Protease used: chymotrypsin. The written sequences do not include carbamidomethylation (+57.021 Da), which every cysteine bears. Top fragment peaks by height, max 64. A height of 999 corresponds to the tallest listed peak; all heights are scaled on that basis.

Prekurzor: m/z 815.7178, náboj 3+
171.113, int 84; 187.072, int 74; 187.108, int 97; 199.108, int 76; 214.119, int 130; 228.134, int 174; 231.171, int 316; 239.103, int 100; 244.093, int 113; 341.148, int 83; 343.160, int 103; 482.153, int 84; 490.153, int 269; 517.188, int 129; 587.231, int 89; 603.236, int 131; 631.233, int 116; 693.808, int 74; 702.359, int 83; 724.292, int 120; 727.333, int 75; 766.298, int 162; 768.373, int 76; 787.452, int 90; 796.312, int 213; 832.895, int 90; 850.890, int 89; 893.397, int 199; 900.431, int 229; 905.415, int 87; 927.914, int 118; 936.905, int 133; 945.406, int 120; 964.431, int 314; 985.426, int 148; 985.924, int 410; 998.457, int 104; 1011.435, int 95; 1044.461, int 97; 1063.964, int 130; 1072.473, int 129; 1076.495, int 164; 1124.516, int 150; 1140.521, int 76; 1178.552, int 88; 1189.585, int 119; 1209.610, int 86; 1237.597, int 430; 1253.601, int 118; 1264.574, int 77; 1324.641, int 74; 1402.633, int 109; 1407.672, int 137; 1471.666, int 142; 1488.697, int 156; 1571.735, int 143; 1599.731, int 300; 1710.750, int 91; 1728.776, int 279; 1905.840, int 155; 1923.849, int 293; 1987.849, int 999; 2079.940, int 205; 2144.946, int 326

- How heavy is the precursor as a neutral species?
  It comes to 2444.132 Da, via (m/z − 1.00728) × 3.

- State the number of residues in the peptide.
  22 residues.

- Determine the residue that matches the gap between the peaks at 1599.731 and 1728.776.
  It works out to 129.045, which fits glutamate (E) (residue mass 129.043).

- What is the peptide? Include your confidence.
  VNEEDHMRIISM[+15.9949]QEGSDVGAVL 0.99

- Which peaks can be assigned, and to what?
  231.171 -> y(2) +VL, 214.119 -> b(2) +VN, 343.160 -> b(3) +E, 587.231 -> b(5) +ED, 724.292 -> b(6) +H, 1011.435 -> b(8) +MR, 1124.516 -> b(9) +I, 1237.597 -> b(10) +I, 1324.641 -> b(11) +S, 1471.666 -> b(12) +M[+15.9949], 1599.731 -> b(13) +Q, 1728.776 -> b(14) +E, 893.397 -> b(15)(2+) +G, 936.905 -> b(16)(2+) +S, 1987.849 -> b(17) +D, 1072.473 -> b(19)(2+) +VG, 1407.672 -> b(12)-CH4SO, 727.333 -> b(12)-H2O(2+), 1710.750 -> b(14)-H2O, 927.914 -> b(16)-H2O(2+), 1923.849 -> b(17)-CH4SO, 985.426 -> b(17)-H2O(2+), 985.924 -> b(17)-NH3(2+), 2079.940 -> b(19)-CH4SO, 1063.964 -> b(19)-NH3(2+), 1209.610 -> a(10), 1571.735 -> a(13), 171.113 -> int(AV), 187.072 -> int(EG), 228.134 -> int(VGA), 244.093 -> int(NE)

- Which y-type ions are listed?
  y2.